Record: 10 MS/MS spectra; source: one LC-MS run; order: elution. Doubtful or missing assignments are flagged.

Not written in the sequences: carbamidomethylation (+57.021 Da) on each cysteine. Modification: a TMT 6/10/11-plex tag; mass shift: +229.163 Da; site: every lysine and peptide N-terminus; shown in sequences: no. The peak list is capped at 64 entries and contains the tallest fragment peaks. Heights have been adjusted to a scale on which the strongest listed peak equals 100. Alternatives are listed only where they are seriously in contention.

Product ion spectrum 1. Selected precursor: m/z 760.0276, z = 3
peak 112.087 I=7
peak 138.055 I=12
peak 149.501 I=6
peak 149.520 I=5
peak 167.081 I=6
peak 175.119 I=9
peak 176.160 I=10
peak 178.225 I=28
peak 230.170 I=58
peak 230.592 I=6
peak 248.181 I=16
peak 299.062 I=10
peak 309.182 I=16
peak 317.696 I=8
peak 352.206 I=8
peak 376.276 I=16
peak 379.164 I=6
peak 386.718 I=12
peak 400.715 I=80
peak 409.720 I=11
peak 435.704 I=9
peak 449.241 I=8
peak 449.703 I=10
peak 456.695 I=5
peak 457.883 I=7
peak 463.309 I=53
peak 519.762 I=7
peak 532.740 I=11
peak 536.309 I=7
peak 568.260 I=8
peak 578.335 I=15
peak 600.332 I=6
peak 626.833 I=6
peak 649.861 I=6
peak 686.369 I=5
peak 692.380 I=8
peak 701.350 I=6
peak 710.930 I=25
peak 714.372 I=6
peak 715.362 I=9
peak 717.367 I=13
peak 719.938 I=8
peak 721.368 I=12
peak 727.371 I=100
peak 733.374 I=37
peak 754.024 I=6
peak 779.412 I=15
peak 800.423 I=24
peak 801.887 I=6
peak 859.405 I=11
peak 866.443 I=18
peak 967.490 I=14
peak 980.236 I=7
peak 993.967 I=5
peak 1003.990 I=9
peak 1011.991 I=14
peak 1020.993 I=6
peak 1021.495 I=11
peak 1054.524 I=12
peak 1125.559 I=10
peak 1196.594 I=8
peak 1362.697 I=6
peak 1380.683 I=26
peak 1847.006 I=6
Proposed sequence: SSGRNS(ph)PSAASTSSNDSK
How sure: confident
Peak assignments:
- 112.087: imm(R-17)
- 230.170: cleaved tag
- 309.182: b4^2
- 376.276: y1
- 400.715: b6-98^2
- 449.241: b7-98^2
- 449.703: b6^2
- 463.309: y2
- 532.740: b8-18^2
- 568.260: b9-18^2
- 578.335: y3
- 600.332: b4-17
- 692.380: y4
- 701.350: b13-98^2
- 714.372: b5-17
- 727.371: parent-98^3
- 754.024: parent-18^3
- 779.412: y5
- 800.423: b6-98
- 801.887: b15-98^2
- 859.405: b16-98^2
- 866.443: y6
- 967.490: y7
- 1054.524: y8
- 1125.559: y9
- 1196.594: y10
- 1380.683: y12

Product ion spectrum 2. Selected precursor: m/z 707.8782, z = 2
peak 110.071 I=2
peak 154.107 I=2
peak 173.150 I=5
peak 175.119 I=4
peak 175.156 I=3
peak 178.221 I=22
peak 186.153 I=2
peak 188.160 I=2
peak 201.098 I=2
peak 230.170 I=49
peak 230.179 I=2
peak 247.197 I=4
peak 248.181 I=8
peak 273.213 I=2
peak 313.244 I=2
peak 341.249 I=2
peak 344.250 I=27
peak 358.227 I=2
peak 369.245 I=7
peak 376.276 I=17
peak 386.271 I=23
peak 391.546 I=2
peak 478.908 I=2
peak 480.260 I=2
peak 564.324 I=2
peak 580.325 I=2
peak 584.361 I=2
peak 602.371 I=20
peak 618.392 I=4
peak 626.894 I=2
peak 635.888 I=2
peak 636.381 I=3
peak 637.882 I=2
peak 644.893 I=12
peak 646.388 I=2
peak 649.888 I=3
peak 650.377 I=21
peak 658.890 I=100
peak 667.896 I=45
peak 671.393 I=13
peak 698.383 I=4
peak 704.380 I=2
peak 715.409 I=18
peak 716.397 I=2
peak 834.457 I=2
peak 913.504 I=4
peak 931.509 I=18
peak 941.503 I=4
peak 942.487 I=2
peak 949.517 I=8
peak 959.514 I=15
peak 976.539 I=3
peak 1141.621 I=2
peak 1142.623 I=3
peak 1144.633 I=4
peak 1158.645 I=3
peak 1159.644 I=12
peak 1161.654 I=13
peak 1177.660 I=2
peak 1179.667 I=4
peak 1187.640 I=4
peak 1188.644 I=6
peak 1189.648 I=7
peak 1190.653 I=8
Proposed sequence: RPYS(ph)PEK
How sure: confident
Peak assignments:
- 230.170: cleaved tag
- 376.276: y1
- 386.271: b1
- 584.361: y3-18
- 602.371: y3
- 618.392: a3
- 646.388: b3
- 658.890: parent-98^2
- 671.393: y4-98
- 715.409: b4-98
- 834.457: y5-98
- 931.509: y6-98
- 941.503: b6-98

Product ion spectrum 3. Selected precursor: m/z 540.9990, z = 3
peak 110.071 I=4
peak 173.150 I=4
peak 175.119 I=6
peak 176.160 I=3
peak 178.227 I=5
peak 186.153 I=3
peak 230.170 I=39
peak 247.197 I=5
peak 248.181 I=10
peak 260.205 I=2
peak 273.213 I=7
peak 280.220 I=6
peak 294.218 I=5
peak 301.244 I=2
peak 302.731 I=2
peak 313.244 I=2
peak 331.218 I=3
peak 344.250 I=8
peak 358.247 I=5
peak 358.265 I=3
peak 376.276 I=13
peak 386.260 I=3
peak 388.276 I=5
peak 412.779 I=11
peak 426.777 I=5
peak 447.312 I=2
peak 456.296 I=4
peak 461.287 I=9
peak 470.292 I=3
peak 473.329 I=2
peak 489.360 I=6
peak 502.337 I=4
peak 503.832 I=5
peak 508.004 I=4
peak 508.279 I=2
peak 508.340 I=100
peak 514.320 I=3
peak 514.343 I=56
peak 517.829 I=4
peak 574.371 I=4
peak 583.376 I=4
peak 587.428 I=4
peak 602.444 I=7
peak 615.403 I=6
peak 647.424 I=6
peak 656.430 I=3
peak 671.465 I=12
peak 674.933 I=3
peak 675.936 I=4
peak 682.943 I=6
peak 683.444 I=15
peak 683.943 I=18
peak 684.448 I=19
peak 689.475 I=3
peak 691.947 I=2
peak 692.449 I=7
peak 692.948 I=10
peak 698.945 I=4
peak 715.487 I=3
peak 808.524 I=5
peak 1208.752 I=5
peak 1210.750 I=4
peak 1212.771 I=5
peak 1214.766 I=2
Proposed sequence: KQHS(ph)LLK
How sure: confident
Peak assignments:
- 110.071: imm(H)
- 230.170: cleaved tag
- 294.218: b1^2
- 358.247: b2^2
- 358.265: y1-18
- 376.276: y1
- 426.777: b3^2
- 461.287: b4-98^2
- 489.360: y2
- 508.340: parent-98^3
- 517.829: b5-98^2
- 574.371: b6-98^2
- 587.428: b1
- 602.444: y3
- 671.465: y4-98
- 715.487: b2
- 808.524: y5-98

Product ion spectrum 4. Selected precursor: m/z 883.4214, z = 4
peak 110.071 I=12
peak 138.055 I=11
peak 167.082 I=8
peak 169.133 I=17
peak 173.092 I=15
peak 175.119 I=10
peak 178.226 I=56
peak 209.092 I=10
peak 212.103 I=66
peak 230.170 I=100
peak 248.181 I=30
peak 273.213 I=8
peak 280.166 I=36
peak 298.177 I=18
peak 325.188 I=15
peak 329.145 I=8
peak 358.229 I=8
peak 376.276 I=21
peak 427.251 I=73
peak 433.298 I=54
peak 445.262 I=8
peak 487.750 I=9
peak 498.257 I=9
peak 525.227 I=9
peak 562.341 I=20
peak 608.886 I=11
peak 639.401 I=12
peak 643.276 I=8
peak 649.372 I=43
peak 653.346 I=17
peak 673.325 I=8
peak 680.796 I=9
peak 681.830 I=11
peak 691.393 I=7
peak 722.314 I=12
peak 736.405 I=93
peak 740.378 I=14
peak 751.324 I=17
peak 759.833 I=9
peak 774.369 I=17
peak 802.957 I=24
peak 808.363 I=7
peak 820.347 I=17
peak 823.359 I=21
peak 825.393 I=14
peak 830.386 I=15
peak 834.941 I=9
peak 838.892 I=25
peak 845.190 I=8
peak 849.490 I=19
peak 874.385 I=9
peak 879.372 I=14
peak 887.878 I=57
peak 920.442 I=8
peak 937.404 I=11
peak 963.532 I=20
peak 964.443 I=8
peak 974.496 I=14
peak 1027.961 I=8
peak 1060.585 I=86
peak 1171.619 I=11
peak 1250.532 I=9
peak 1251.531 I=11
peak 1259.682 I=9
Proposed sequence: AGS(ph)PESPHTEGTGQEPVTAEAQPNISSEGK
How sure: confident
Peak assignments:
- 110.071: imm(H)
- 173.092: internal TA
- 212.103: internal PN
- 230.170: cleaved tag
- 273.213: a1
- 280.166: internal PVT-18
- 298.177: internal PVT
- 325.188: y4^2
- 329.145: internal EAQ
- 358.229: b2
- 376.276: y1
- 427.251: b3-98
- 433.298: y2
- 487.750: b8-98^2
- 498.257: internal PVTAE
- 525.227: b3
- 562.341: y3
- 649.372: y4
- 653.346: b5-98
- 681.830: b12-98^2
- 736.405: y5
- 740.378: b6-98
- 751.324: b5
- 774.369: b14-98^2
- 820.347: b6-18
- 823.359: b14^2
- 838.892: b15-98^2
- 849.490: y6
- 879.372: b15-17^2
- 887.878: b15^2
- 963.532: y7
- 974.496: b8-98
- 1060.585: y8
- 1171.619: y9-17
- 1259.682: y10

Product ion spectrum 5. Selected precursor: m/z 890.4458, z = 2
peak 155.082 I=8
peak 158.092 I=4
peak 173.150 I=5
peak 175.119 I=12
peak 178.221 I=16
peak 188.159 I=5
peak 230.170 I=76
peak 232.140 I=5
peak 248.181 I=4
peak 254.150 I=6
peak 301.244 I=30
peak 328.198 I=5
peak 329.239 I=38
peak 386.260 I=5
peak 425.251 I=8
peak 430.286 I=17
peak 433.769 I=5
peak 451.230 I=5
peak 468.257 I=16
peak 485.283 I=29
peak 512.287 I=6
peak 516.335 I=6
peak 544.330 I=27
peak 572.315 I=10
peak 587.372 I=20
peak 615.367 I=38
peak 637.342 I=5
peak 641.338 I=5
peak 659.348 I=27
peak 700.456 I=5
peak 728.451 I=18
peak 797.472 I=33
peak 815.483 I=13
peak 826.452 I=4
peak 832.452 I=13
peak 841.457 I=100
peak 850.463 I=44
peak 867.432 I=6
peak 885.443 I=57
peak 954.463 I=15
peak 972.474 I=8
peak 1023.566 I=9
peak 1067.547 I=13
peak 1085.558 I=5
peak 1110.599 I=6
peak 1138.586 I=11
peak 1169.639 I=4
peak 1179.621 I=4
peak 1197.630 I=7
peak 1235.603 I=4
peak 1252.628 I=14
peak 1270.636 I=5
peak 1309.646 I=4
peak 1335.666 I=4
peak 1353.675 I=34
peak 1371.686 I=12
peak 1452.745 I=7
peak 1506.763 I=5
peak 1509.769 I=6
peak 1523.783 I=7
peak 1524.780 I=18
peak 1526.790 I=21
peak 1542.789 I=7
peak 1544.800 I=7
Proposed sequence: VTNAIS(ph)PESSPGVGR
How sure: confident
Peak assignments:
- 155.082: internal PG
- 158.092: y1-17
- 175.119: y1
- 230.170: cleaved tag
- 232.140: y2
- 254.150: internal PGV
- 301.244: a1
- 329.239: b1
- 430.286: b2
- 468.257: y5-17
- 485.283: y5
- 516.335: a3
- 544.330: b3
- 572.315: y6
- 587.372: a4
- 615.367: b4
- 641.338: y7-18
- 659.348: y7
- 700.456: a5
- 728.451: b5
- 797.472: b6-98
- 841.457: parent-98^2
- 867.432: y9-18
- 885.443: y9
- 954.463: y10-98
- 1023.566: b8-98
- 1067.547: y11-98
- 1110.599: b9-98
- 1138.586: y12-98
- 1197.630: b10-98
- 1252.628: y13-98
- 1353.675: y14-98

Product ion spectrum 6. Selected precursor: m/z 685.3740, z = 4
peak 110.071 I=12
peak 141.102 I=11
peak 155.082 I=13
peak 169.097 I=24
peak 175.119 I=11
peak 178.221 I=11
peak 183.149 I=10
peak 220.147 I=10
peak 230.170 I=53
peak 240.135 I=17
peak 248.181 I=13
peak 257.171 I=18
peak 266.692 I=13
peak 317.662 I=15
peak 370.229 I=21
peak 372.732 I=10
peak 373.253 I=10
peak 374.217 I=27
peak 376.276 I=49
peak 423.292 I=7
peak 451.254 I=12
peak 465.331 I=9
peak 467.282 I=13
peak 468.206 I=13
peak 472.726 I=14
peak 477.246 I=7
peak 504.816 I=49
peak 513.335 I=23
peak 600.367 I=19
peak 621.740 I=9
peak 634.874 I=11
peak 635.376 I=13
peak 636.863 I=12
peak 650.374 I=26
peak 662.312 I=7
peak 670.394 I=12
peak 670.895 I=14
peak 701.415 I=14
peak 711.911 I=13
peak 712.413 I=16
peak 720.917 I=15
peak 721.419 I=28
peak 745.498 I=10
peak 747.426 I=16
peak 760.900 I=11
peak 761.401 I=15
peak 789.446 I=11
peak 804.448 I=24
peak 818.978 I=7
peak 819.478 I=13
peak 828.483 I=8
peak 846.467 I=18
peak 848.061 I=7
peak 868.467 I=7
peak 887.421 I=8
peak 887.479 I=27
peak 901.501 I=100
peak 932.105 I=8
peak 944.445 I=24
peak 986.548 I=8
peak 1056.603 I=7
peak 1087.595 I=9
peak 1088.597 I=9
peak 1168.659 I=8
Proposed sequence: GTKPPS(ph)PYATITVGETSHK
How sure: confident
Peak assignments:
- 110.071: imm(H)
- 230.170: cleaved tag
- 257.171: y2^2
- 370.229: b2-18
- 373.253: b3^2
- 376.276: y1
- 504.816: b6-98^2
- 513.335: y2
- 600.367: y3
- 634.874: b8-98^2
- 635.376: b8-98^2 isotope
- 670.394: b9-98^2
- 670.895: b9-98^2 isotope
- 701.415: y4
- 720.917: b10-98^2
- 745.498: b3
- 760.900: b10-18^2
- 761.401: b10-18^2 isotope
- 887.479: y6
- 986.548: y7
- 1087.595: y8
- 1088.597: b6-18

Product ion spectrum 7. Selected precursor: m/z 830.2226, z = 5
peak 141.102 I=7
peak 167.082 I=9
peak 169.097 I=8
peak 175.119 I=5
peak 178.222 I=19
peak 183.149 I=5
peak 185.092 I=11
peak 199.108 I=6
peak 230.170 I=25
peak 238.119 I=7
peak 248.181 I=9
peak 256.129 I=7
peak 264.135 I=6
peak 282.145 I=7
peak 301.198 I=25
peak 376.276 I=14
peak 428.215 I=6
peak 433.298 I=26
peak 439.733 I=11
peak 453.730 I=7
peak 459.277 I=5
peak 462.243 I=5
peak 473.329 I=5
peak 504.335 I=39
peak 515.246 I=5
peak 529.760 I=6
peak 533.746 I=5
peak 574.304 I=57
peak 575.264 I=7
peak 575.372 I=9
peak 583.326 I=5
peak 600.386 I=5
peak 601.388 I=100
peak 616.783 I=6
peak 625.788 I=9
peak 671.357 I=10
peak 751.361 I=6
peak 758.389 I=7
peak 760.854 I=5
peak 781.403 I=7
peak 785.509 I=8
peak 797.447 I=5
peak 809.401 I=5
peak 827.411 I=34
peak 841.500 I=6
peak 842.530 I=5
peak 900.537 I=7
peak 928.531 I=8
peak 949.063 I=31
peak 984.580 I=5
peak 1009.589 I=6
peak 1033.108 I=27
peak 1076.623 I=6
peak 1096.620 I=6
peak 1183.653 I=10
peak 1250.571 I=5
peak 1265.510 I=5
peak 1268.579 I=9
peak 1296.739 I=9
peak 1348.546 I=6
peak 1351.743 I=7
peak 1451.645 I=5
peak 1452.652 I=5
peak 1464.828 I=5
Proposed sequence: TQDPSS(ph)PCTTPSPTTQSPAPSAIKDSPSAIPAGK
How sure: leaning
Peak assignments:
- 141.102: internal PA-28
- 167.082: internal PS-18
- 169.097: internal PA
- 185.092: internal PS
- 199.108: internal TP
- 230.170: cleaved tag
- 238.119: internal SPA-18
- 256.129: internal SPA
- 264.135: internal PSP-18
- 282.145: internal PSP
- 301.198: y4^2
- 376.276: y1
- 428.215: internal PTTQ
- 433.298: y2
- 459.277: b2
- 504.335: y3
- 515.246: internal PTTQS
- 574.304: b3
- 601.388: y4
- 671.357: b4
- 758.389: b5
- 785.509: y6
- 827.411: b6-98
- 841.500: internal PSAIKD
- 900.537: y14^2
- 949.063: y15^2
- 984.580: y16^2
- 1033.108: y17^2
- 1076.623: y18^2
- 1265.510: b9-18

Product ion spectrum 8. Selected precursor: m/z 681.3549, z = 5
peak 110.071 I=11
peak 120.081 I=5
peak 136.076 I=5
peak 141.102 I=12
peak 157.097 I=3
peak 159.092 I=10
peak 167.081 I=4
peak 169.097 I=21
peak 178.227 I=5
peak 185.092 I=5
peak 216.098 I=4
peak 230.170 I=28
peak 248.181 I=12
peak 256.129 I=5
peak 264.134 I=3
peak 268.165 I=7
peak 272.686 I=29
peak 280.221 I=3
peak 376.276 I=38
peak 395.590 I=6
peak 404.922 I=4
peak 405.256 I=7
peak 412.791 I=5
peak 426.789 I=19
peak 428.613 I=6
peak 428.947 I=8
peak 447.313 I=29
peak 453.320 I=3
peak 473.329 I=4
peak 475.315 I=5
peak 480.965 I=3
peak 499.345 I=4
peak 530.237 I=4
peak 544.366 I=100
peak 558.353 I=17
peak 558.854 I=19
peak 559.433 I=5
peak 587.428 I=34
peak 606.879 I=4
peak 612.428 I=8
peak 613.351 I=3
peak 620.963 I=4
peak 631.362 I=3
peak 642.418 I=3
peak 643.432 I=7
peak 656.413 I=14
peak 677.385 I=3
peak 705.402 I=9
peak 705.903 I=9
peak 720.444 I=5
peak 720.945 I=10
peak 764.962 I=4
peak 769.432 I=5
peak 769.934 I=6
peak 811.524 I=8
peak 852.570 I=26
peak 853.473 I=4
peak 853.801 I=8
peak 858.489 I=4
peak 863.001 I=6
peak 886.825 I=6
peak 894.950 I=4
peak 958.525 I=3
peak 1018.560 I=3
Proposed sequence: KPPAPPS(ph)PVQSQSPSTNWS(ph)PAVPAK
How sure: tentative
Runners-up: KPPAPPS(ph)PVQSQS(ph)PSTNWSPAVPAK, doubtful; KPPAPPS(ph)PVQSQSPS(ph)TNWSPAVPAK, doubtful
The site of the modification is ambiguous.
Peak assignments (first sequence):
- 141.102: internal PA-28
- 157.097: internal SP-28
- 159.092: imm(W)
- 167.081: internal SP-18
- 169.097: internal PA
- 185.092: internal SP
- 216.098: internal QS
- 230.170: cleaved tag
- 268.165: internal PAV
- 272.686: y3^2
- 376.276: y1
- 426.789: b4^2
- 447.313: y2
- 475.315: b5^2
- 544.366: y3
- 558.353: b7-98^2
- 558.854: b7-98^2 isotope
- 559.433: a1
- 587.428: b1
- 606.879: b8-98^2
- 643.432: y4
- 656.413: b9-98^2
- 705.402: b9^2
- 705.903: b9^2 isotope
- 720.444: b10-98^2
- 769.432: b10^2
- 769.934: b10^2 isotope
- 811.524: y6
- 852.570: b4

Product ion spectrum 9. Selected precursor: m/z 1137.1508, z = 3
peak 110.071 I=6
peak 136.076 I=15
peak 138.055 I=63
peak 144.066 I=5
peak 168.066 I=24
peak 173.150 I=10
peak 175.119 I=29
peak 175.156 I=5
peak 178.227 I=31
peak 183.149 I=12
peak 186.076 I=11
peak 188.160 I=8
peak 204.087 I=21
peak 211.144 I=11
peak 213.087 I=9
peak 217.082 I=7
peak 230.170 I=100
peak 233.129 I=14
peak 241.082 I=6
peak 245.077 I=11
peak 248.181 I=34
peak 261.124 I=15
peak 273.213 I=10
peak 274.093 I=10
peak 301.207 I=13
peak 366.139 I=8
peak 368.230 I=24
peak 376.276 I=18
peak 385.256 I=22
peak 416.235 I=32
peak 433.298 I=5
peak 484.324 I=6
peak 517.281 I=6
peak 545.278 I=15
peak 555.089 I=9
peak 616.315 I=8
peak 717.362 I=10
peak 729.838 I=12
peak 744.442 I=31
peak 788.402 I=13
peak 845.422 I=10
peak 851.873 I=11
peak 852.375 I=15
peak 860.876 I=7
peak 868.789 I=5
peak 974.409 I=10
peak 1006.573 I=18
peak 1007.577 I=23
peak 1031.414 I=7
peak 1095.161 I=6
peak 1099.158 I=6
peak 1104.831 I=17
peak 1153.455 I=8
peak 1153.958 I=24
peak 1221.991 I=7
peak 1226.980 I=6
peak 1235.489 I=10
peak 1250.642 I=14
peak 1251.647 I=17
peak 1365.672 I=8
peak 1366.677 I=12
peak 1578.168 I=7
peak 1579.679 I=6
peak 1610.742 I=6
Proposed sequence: ADEATAGGS(ph)RSEDEDEDDEDYVPYVPLR
How sure: tentative
Runners-up: ADEATAGGSRS(ph)EDEDEDDEDYVPYVPLR, tentative
The site of the modification is ambiguous.
Peak assignments (first sequence):
- 136.076: imm(Y)
- 175.119: y1
- 230.170: cleaved tag
- 273.213: a1
- 301.207: b1
- 368.230: y3-17
- 385.256: y3
- 416.235: b2
- 484.324: y4
- 517.281: a3
- 545.278: b3
- 616.315: b4
- 717.362: b5
- 729.838: b13-98^2
- 744.442: y6
- 788.402: b6
- 845.422: b7
- 851.873: b15-98^2
- 852.375: b15-98^2 isotope
- 1006.573: y8
- 1007.577: y8 isotope
- 1031.414: b18-98^2
- 1153.455: b20-98^2
- 1250.642: y10
- 1251.647: y10 isotope
- 1365.672: y11
- 1366.677: y11 isotope

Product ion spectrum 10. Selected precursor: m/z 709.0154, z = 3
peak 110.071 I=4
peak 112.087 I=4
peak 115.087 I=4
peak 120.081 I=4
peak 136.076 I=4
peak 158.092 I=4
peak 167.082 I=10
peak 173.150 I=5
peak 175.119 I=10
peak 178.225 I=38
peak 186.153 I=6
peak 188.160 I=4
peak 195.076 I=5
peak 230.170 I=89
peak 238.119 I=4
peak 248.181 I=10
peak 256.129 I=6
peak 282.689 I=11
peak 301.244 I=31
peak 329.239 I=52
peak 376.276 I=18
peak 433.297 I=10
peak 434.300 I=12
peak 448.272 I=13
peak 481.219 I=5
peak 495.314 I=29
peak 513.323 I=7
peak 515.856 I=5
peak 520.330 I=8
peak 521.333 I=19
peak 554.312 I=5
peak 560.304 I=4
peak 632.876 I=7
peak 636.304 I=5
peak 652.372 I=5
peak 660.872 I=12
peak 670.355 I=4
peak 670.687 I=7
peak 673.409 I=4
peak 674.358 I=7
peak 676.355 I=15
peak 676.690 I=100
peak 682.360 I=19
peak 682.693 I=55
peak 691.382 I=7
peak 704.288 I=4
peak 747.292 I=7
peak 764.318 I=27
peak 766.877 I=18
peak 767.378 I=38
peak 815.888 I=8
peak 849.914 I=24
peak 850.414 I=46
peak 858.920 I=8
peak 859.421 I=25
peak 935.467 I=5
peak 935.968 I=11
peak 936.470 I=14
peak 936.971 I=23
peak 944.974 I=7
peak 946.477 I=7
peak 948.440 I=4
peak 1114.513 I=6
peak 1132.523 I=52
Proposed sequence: VPS(ph)PFRPSALPGMCGSR
How sure: fairly confident
Peak assignments:
- 112.087: imm(R-17)
- 120.081: imm(F)
- 158.092: y1-17
- 175.119: y1
- 230.170: cleaved tag
- 238.119: internal PSA-18
- 256.129: internal PSA
- 301.244: a1
- 329.239: b1
- 448.272: b6-98^2
- 495.314: b3-98
- 636.304: y12-17^2
- 676.355: parent-98^3
- 747.292: y7-17
- 764.318: y7
- 766.877: y14^2
- 849.914: y16-98^2
- 850.414: y16-98^2 isotope
- 948.440: y9
- 1114.513: y11-18
- 1132.523: y11

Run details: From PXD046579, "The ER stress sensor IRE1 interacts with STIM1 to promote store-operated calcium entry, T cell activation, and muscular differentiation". Species of origin: Mus musculus. Phosphoproteomic comparison of IRE1 knockout mouse embryonic fibroblasts with knockout cells re-expressing HA-tagged IRE1, grown in 25 mM glucose medium. Biological replicates of both genotypes were TMT-labelled, pooled and analysed in a single multiplexed run after phosphopeptide enrichment. Experimental condition: strain: mouse embryonic fibroblasts; material: cells; medium: 25 mM glucose medium; extract: Fe-NTA phosphopeptide enrichment; mixed genotypes: IRE1 knockout and IRE1 knockout with IRE1-HA re-expression. Cleaved with trypsin. Recorded with HCD fragmentation (instrument: Orbitrap Fusion Lumos).